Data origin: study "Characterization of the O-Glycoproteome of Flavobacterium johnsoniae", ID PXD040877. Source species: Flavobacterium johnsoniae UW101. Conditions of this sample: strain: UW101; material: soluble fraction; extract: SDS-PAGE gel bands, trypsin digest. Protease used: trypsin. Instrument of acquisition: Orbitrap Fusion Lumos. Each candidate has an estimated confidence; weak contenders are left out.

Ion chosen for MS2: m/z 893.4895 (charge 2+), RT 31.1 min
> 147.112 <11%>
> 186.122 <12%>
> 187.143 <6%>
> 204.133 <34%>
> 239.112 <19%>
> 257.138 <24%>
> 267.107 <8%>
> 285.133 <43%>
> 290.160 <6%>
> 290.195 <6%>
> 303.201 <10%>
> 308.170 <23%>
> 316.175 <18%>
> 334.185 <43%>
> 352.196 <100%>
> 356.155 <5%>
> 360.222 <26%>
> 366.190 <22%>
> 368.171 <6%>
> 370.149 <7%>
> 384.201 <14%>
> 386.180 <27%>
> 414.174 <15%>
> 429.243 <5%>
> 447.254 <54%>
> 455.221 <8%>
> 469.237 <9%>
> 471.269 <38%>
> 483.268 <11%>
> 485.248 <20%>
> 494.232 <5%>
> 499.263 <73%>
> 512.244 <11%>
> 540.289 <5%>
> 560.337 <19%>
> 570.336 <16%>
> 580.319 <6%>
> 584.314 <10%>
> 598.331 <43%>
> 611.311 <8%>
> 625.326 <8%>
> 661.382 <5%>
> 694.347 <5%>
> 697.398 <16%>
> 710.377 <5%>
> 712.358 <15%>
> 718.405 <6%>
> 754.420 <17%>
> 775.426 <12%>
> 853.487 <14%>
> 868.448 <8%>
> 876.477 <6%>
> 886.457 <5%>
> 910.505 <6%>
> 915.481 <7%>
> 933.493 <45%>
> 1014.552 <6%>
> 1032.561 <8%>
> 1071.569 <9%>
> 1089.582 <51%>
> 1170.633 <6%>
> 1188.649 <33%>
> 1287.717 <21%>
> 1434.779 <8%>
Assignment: ITHFVVGVGTGGTISGVGK
Certainty: 99%
Also possible: none
Modified residues: none | Formula: C80H132N22O24 | Precursor error: -7.9 ppm | Bond coverage: 16 of 18 | Protein: Cystathionine beta-synthase (Fjoh_1927, A5FIK4) | Species: Flavobacterium johnsoniae | Observed mass: 1784.964 Da
Peak assignments:
m/z 352.196: b3
m/z 499.263: b4
m/z 447.254: y5
m/z 1089.582: y13
m/z 933.493: y11
m/z 285.133: internal HF
m/z 598.331: b5
m/z 334.185: b3-H2O
m/z 471.269: a4
m/z 204.133: y2
m/z 1188.649: y14
m/z 386.180: internal THF
m/z 360.222: y4
m/z 257.138: internal HF-CO
m/z 1287.717: y15
m/z 485.248: internal THFV
m/z 239.112: internal TH
m/z 560.337: y6
m/z 754.420: b7
m/z 697.398: b6
m/z 570.336: a5
m/z 384.201: internal HFV
m/z 853.487: b8
m/z 775.426: y9
m/z 186.122: y2-H2O
m/z 147.112: y1
m/z 483.268: internal HFVV
m/z 303.201: y3
m/z 1071.569: y13-H2O
m/z 1434.779: y16
m/z 1032.561: y12
m/z 915.481: y11-H2O
m/z 187.143: a2
m/z 718.405: y8
m/z 876.477: y10
m/z 1170.633: y14-H2O
m/z 1014.552: y12-H2O
m/z 368.171: internal THF-H2O
m/z 580.319: b5-H2O
m/z 910.505: b9
m/z 661.382: y7
m/z 429.243: y5-H2O